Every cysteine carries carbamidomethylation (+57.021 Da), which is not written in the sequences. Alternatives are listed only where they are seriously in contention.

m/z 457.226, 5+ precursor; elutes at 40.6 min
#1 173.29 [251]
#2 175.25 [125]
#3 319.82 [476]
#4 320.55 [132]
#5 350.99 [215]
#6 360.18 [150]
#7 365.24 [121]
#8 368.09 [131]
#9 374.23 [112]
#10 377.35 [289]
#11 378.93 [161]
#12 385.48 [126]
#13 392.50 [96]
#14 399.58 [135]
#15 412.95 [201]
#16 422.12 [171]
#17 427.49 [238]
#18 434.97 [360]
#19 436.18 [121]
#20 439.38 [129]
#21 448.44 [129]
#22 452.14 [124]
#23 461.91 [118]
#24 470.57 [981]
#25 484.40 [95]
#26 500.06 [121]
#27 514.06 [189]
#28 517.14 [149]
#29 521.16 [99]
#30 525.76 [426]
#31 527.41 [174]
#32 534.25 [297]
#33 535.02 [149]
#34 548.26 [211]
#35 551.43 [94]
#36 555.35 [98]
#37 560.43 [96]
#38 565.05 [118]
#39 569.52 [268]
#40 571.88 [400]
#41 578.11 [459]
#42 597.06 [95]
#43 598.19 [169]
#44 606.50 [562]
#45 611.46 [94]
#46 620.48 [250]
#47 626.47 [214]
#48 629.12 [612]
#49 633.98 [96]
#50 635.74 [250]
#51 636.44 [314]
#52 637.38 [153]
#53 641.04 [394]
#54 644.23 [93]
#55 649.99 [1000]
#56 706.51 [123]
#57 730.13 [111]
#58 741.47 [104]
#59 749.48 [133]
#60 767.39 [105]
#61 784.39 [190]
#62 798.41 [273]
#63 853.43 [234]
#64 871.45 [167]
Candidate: NLHQSGFSLSGSQADDHVARR - very high, 99%
Modifications: none
Formula: C94H148N34O33
Backbone bonds with an ion: 8 of 20
Source protein: Dihydropyrimidinase-related protein 4 isoform X1 (DPYSL4, A0ABM5G1G1)
Organism: Pogona vitticeps
Order taken from the database: N1-H3, Q4-F7, S12-A14, D15-R20
Peaks accounted for: 175.25 y1, 434.97 y7 2+, 578.11 y10 2+, 606.50 y11 2+, 649.99 y12 2+, 706.51 y13 2+, 365.24 b3, 784.39 b7, 871.45 b8, 565.05 b11 2+, 767.39 b7-NH3, 853.43 b8-H2O

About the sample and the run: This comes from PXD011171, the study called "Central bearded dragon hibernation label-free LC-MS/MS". Sample origin: Pogona vitticeps. Proteolysis: trypsin. The instrument in this experiment was Orbitrap Fusion Lumos. Fragment tolerance: 0.5 m/z.